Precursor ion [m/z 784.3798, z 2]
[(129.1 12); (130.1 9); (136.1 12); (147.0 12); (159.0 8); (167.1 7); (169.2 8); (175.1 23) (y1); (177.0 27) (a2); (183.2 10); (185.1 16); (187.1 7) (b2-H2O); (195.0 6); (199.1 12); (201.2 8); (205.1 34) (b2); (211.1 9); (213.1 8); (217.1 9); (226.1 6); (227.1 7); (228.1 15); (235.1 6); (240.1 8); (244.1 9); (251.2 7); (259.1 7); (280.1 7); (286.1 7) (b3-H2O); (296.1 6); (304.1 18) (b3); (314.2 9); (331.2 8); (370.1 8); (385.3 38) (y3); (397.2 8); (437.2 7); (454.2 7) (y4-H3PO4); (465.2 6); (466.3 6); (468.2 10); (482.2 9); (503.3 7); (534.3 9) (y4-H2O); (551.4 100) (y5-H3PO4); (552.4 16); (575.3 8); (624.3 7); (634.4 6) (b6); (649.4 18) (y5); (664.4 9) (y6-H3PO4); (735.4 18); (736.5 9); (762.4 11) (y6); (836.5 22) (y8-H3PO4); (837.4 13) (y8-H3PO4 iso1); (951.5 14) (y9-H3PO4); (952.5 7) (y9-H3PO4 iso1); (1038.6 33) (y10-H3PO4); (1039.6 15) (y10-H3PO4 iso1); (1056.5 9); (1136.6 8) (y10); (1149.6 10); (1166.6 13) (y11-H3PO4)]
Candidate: GFVQSDTALPS(+79.97)PIR
Certainty: very strong
Alternatives: none close
Molecular formula: C66H107N18O24P
Calculated monoisotopic mass: 1566.7443 Da
Explained intensity: 54%
Protein: Palmitoyltransferase ZDHHC18 (Zdhhc18, Q5Y5T2)
Residues: 348-361
Protein's organism: Mus musculus
Precursor neutral mass: 1566.745 Da

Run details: The material is from Mus musculus. Tandem mass spectra were obtained on Orbitrap Fusion Lumos. Fragment masses are of low resolution, good to about 0.5 m/z.